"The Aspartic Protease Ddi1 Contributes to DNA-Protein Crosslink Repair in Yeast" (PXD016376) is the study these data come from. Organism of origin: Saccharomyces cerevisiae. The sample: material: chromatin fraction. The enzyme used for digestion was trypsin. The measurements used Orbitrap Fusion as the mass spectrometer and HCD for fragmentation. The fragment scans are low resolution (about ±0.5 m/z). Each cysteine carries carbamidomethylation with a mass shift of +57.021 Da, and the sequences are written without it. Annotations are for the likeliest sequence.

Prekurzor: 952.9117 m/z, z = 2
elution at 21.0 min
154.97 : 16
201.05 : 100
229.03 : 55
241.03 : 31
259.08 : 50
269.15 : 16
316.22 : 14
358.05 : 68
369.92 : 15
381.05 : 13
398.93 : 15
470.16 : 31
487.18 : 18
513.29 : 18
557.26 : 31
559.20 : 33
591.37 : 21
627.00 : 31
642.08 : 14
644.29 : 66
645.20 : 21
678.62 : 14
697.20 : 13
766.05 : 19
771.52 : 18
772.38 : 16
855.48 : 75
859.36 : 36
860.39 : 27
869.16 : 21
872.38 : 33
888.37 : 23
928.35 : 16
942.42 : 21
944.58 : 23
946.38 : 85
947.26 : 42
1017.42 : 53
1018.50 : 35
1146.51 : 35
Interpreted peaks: 154.97 (y1), 201.05 (a2), 229.03 (b2), 269.15 (y2), 358.05 (b3), 470.16 (y4), 487.18 (b4), 557.26 (y5), 644.29 (y6), 645.20 (b6), 859.36 (y8), 888.37 (b8), 928.35 (y9-H2O), 942.42 (b9-NH3), 946.38 (y9), 947.26 (y9 isotope), 1017.42 (y10), 1018.50 (y10 isotope), 1146.51 (y11)
First choice: DIEEGTNEASSQSSSNNK[Label:13C(6)15N(2)]
Conf.: 99%
Alternative assignments: none found
PTMs: a heavy SILAC label on K18
Formula: C66[13C]6H117N21[15N]2O37
Theoretical neutral mass: 1903.8123 Da
Mass error: -1.8 ppm
Cleavages seen: 13 of 17
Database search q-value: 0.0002
Source protein: Large ribosomal subunit protein mL50 (MRPL13, Q02204)
Organism: Saccharomyces cerevisiae
Residues whose order the peaks leave open: D1-I2, G5-T6, S11-Q12, S15-N16